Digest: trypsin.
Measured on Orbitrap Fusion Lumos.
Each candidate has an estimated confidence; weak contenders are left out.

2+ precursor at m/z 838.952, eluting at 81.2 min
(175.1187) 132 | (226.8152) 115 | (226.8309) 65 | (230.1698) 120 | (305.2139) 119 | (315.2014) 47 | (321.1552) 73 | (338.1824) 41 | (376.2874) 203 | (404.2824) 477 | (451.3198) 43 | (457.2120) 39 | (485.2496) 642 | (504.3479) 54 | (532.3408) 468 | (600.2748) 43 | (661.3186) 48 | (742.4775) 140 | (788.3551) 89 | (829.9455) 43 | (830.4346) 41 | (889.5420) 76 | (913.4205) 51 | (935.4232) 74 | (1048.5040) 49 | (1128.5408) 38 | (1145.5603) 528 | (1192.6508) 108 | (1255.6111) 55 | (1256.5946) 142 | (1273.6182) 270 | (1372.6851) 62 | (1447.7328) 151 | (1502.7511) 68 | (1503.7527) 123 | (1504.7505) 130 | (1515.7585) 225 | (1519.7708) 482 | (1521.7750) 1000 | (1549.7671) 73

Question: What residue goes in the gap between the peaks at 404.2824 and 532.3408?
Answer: The residue matching the gap of 128.0584 is glutamine (Q), residue mass 128.0586.

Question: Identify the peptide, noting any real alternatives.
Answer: [TMTpro]-VQPLFSTDFYR
Probability correct: 99%

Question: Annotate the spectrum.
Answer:
175.1187 → y1
338.1824 → y2
485.2496 → y3
600.2748 → y4
788.3551 → y6
935.4232 → y7
1048.5040 → y8
1145.5603 → y9
1273.6182 → y10
404.2824 → b1
532.3408 → b2
742.4775 → b4
889.5420 → b5
1192.6508 → b8
321.1552 → y2-NH3
1128.5408 → y9-NH3
1255.6111 → y10-H2O
1256.5946 → y10-NH3
376.2874 → a1
504.3479 → a2
829.9455 → precursor-H2O²⁺
830.4346 → precursor-NH3²⁺
661.3186 → int. PLFSTD
305.2139 → intact tag